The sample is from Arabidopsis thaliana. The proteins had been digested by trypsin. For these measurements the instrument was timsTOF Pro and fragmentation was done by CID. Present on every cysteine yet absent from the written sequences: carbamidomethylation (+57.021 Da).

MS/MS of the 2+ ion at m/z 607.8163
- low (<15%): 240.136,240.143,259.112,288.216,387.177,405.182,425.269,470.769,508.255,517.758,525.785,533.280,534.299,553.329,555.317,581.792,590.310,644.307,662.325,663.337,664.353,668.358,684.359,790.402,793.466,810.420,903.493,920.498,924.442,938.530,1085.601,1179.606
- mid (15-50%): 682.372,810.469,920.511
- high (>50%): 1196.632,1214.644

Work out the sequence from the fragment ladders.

With m/z 607.8163 and charge 2+, the precursor has a neutral mass of 1213.618 Da.

Start at 19.018 (water plus a proton) and follow the y series from the C-terminus:
y ion 425.269: +406.251 = a stretch of undetermined residues
y ion 553.329: +128.060 = Q
y ion 682.372: +129.043 = E
y ion 810.469: +128.097 = K
y ion 938.530: +128.061 = Q
y ion 1085.601: +147.071 = F
End of the y ladder to MH+: 129.02 = E

Beginning at a proton (1.007), read the b ions from the N-terminus:
b ion 405.182: +404.175 = a stretch of undetermined residues
b ion 533.280: +128.098 = K
b ion 662.325: +129.045 = E

Together the steps give EFQKEQ{406.251}, with each open stretch written as its mass.

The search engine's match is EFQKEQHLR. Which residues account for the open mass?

HLR weighs 406.244, for the gap of 406.251.
The peptide's calculated mass is 1213.620 Da.

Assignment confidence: 0.99
Annotation: 259.112 [b2-H2O], 405.182 [b3], 425.269 [y3], 508.255 [EQHL internal], 533.280 [b4], 534.299 [y8-H2O²⁺], 553.329 [y4], 644.307 [b5-H2O], 662.325 [b5], 682.372 [y5], 810.469 [y6], 920.511 [y7-H2O], 938.530 [y7], 1085.601 [y8], 1214.644 [prec]